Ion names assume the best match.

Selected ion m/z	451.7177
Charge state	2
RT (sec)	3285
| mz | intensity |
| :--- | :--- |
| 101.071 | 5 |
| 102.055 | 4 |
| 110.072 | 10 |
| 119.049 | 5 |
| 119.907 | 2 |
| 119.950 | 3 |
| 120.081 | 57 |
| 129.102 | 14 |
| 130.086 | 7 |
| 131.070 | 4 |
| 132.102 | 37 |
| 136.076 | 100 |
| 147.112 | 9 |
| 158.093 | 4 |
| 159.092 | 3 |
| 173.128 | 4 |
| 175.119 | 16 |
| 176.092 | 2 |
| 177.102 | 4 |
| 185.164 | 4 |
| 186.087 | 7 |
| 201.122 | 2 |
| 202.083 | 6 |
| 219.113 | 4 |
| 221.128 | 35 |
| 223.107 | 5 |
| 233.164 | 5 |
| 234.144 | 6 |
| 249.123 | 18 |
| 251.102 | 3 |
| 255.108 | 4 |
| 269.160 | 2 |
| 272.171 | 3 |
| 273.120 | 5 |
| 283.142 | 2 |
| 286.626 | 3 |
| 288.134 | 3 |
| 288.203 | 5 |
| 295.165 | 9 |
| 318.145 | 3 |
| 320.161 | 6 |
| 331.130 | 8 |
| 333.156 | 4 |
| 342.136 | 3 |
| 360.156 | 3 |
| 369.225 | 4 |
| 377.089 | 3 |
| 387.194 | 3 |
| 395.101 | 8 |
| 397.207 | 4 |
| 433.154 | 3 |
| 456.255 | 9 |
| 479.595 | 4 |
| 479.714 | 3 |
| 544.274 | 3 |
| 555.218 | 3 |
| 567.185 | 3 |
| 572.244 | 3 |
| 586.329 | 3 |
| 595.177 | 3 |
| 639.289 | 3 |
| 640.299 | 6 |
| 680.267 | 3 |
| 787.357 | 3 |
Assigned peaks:
imm. F 120.081
y1 132.102
imm. Y 136.076
int AN-CO 158.093
int AN 186.087
int NS 202.083
int FA 219.113
a2 221.128
int SY-CO 223.107
b2 249.123
int SY 251.102
int ANS-H2O 255.108
int ANS 273.120
y2 295.165
b3 320.161
int FAN 333.156
Best hit: TFANSSYL, probability 0.85 or anything else, probability 0.15
Modified residues: none; Chemical formula: C41H59N9O14; Matched intensity: 58%; Bonds covered: 4 of 7; From protein: Zinc finger protein 384 (ZNF384, Q8TF68); Location: 264-271; Termini: one end was not made by the enzyme

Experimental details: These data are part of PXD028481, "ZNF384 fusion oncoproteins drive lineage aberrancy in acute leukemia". This one is from Homo sapiens. For digestion, trypsin was used. Recorded with HCD fragmentation (instrument: Q Exactive).